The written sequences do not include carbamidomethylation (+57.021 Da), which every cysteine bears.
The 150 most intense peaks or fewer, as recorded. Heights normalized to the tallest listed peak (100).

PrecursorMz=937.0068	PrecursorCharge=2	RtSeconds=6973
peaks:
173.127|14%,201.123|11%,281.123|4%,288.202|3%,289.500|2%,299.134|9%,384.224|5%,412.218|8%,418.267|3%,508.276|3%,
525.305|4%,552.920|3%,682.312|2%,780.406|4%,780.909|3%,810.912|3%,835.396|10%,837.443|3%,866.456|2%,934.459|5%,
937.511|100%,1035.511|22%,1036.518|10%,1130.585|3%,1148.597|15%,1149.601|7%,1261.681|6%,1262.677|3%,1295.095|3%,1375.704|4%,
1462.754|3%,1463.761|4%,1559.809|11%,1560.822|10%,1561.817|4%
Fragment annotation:
418.267: y4
835.396: y7
934.459: y8
1035.511: y9
1148.597: y10
1261.681: y11
1462.754: y13
1559.809: y14
780.406: y14(2+)
201.123: b2
1130.585: y10-18
173.127: a2
281.123: internal PSN-18
299.134: internal PSN
412.218: internal LPSN
525.305: internal PSNLL
780.909: y14(2+)+i
1036.518: y9+i
1149.601: y10+i
1262.677: y11+i
1463.761: y13+i
1560.822: y14+i
1561.817: y14+2i
Call: SILPSNLLTVCQEGTLK (confidence 0.99)
Precursor error: -1.9 ppm
Intensity explained: 56%
Bonds covered: 9 of 16
From protein: Phosphatidylinositol 4-kinase alpha (PI4KA, P42356)
Neutral mass: 1871.999 Da

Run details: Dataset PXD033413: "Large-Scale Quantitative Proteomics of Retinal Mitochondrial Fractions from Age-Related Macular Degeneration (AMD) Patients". The sample was taken from Homo sapiens. Conditions of this sample: material: retinal pigment epithelium, organelle-enriched fraction; clinical group: early AMD (Minnesota Grading System stage 2). Peptides were produced with trypsin as the protease. MS/MS acquired on Orbitrap Fusion Lumos.